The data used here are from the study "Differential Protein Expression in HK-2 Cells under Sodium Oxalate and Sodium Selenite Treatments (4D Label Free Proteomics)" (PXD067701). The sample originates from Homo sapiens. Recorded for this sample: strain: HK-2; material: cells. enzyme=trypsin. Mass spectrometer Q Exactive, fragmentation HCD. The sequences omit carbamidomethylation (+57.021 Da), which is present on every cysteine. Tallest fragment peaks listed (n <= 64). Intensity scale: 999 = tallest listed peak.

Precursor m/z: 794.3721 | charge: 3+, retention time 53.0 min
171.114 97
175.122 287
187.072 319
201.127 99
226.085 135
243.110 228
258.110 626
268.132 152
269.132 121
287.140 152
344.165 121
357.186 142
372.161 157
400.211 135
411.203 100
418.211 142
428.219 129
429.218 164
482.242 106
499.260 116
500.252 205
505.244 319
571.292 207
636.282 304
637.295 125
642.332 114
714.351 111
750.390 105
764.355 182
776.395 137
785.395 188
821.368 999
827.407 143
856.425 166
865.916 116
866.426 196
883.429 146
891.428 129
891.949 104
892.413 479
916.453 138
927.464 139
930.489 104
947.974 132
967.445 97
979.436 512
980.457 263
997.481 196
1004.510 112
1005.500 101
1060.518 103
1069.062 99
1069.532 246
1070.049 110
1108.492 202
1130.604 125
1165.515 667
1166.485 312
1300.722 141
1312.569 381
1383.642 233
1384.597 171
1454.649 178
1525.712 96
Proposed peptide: GEAVAASGAAAAAAFGESAGQMSNER 99%
Formula: C96H153N31O38S | Precursor error: +9.7 ppm | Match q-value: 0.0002 | Protein: Protein FAM177A1 (FAM177A1, Q8N128) | Organism: Homo sapiens | Measured neutral mass: 2380.094 Da | Residues whose order the peaks leave open: G1-E2, S7-A9, N24-E25
Identified fragments:
175.122	y1
187.072	b2
258.110	b3
287.140	y2-NH3
357.186	b4
418.211	y3
428.219	b5
499.260	b6
505.244	y4
636.282	y5
714.351	b9
764.355	y6
785.395	b10
821.368	y7
856.425	b11
892.413	y8
927.464	b12
979.436	y9
1069.532	b14
1108.492	y10
1165.515	y11
1312.569	y12
1454.649	y14
1525.712	y15